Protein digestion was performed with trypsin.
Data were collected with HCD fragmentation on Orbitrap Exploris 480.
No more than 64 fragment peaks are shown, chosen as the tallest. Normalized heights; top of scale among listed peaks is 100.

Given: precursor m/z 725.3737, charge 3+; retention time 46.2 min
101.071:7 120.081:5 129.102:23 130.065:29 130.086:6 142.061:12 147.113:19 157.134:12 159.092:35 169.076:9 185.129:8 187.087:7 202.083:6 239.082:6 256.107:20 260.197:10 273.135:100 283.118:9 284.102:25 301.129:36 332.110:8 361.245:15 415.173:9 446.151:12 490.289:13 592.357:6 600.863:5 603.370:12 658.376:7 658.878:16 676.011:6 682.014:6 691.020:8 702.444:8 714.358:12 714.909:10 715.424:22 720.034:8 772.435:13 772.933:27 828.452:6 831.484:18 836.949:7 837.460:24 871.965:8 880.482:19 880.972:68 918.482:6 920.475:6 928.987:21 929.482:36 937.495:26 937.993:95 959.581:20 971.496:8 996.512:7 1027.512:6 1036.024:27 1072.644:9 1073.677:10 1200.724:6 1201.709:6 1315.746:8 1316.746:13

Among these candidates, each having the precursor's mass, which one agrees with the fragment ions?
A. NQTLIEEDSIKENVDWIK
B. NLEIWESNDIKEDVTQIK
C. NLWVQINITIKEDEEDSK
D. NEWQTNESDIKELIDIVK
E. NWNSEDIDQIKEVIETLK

E
The matched b and y ions number 2 for A, 2 for B, 1 for C, 1 for D and 19 for E.

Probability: 0.99
Peak assignments: 101.071 = Q immonium | 129.102 = y(1)-H2O | 130.086 = y(1)-NH3 | 147.113 = y(1) | 159.092 = W immonium | 202.083 = int NS | 260.197 = y(2) | 273.135 = a(2) | 283.118 = b(2)-H2O | 284.102 = b(2)-NH3 | 301.129 = b(2) | 332.110 = int SED | 361.245 = y(3) | 415.173 = b(3) | 446.151 = int NSED | 490.289 = y(4) | 592.357 = y(10)-NH3 2+ | 600.863 = y(10) 2+ | 603.370 = y(5) | 658.376 = y(11) 2+ | 702.444 = y(6) | 714.909 = y(12) 2+ | 772.435 = y(13) 2+ | 828.452 = y(14)-NH3 2+ | 831.484 = y(7) | 836.949 = y(14) 2+ | 871.965 = y(15)-NH3 2+ | 880.482 = y(15) 2+ | 928.987 = y(16)-NH3 2+ | 929.482 = y(16)-NH3 2+ isotope | 937.495 = y(16) 2+ | 959.581 = y(8) | 1200.724 = y(10) | 1315.746 = y(11) | 1316.746 = y(11) isotope